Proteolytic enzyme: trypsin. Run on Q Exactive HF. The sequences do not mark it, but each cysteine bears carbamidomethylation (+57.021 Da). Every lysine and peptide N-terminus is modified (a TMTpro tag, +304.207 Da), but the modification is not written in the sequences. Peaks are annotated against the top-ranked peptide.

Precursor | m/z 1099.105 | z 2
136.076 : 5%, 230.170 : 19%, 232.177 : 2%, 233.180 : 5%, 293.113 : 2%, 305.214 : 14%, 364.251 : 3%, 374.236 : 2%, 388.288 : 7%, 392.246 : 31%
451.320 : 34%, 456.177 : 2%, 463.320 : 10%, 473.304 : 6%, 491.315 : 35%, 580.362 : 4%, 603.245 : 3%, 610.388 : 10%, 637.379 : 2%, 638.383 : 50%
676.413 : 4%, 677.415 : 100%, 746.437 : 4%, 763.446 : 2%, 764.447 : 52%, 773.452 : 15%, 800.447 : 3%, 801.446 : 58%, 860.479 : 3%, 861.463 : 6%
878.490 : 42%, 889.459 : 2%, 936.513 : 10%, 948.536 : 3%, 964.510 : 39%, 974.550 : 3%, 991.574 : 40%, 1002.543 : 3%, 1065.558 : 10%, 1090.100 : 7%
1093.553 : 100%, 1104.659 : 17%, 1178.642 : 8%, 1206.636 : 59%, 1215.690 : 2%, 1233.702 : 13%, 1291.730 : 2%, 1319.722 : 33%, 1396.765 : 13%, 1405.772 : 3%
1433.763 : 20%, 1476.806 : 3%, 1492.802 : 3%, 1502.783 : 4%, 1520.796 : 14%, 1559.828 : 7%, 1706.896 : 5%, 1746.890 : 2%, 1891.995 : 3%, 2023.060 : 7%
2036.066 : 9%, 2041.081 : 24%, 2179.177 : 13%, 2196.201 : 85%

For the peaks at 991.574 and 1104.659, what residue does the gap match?
The gap equals 113.085 and corresponds to leucine or isoleucine (L/I), which has a residue mass of 113.084.

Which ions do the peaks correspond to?
451.320  y1
580.362  y2
677.415  y3
764.447  y4
878.490  y5
991.574  y6
1104.659  y7
1233.702  y8
1396.765  y9
1559.828  y10
1706.896  y11
392.246  b1
491.315  b2
638.383  b3
801.446  b4
964.510  b5
1093.553  b6
1206.636  b7
1319.722  b8
1433.763  b9
1520.796  b10
1746.890  b12
746.437  y4-H2O
860.479  y5-H2O
861.463  y5-NH3
974.550  y6-NH3
1215.690  y8-H2O
473.304  b2-H2O
1502.783  b10-H2O
364.251  a1
463.320  a2
610.388  a3
773.452  a4
936.513  a5
1065.558  a6
1178.642  a7
1291.730  a8
1405.772  a9
1492.802  a10
1090.100  prec-H2O 2+
293.113  internal-YE
456.177  internal-YYE
603.245  internal-FYYE
136.076  Imm-Y
305.214  whole tag

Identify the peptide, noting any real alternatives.
SVFYYEILNSPEK
Chance of being right: 0.99
Lower-ranked matches: none

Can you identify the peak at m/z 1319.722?
The identity of the m/z 1319.722 peak is b8: the first 8 residues (SVFYYEIL), charge 1+.

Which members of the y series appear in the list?
y1, y2, y3, y4, y5, y6, y7, y8, y9, y10 and y11.